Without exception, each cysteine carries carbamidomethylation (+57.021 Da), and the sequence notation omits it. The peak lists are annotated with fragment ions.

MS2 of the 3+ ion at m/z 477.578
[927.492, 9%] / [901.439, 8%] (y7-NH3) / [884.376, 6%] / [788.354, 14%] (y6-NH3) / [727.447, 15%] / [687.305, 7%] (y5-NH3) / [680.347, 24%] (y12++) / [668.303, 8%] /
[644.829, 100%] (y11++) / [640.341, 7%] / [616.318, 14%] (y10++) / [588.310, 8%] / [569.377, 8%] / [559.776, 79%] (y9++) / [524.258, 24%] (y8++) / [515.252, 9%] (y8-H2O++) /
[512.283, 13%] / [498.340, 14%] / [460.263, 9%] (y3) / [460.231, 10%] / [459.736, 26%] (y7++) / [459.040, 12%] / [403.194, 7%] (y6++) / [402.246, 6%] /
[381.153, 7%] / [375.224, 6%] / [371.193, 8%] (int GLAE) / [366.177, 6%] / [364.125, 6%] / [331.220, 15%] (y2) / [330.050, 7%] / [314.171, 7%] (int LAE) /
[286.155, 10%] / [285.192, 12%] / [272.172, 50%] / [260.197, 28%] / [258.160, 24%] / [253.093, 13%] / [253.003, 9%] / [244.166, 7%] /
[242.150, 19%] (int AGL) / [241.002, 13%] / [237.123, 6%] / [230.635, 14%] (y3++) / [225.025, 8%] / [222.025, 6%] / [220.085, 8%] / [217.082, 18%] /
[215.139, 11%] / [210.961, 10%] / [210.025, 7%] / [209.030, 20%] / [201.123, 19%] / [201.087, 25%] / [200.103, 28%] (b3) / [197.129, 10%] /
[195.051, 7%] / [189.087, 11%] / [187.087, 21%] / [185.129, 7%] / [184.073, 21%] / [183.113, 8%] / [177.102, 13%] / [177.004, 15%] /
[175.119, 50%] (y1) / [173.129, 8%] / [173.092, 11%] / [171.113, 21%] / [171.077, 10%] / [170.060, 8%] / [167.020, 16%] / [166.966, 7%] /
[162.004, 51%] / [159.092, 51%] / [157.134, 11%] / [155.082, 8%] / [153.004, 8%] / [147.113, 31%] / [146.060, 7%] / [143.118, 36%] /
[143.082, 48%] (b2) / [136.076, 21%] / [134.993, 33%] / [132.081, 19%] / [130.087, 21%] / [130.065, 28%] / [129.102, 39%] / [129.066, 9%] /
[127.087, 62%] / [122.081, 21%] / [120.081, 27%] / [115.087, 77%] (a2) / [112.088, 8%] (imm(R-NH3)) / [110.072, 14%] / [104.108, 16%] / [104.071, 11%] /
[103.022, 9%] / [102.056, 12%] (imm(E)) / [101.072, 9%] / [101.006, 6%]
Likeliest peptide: AAGLAELTEDERR (99%)
Modified residues: none | Formula: C58H99N19O23 | Intensity explained: 34% | Bond coverage: 10 of 12 | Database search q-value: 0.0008 | Observed mass: 1429.712 Da | Order not fixed by the main ion series: T8-D10
Probably mixed in: VWTDSSIQHDIK, charge 3, m/z 476.91; its peaks: y1 147.113, y2 260.197, b2 286.155, y3 375.224, y4 512.283, y5 640.341, y8 927.492

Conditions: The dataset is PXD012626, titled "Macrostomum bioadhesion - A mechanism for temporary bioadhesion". Organism: Macrostomum lignano. Experimental condition: strain: DV1. Proteins were cut into peptides with trypsin. Fragmentation by HCD; spectra measured on Q Exactive.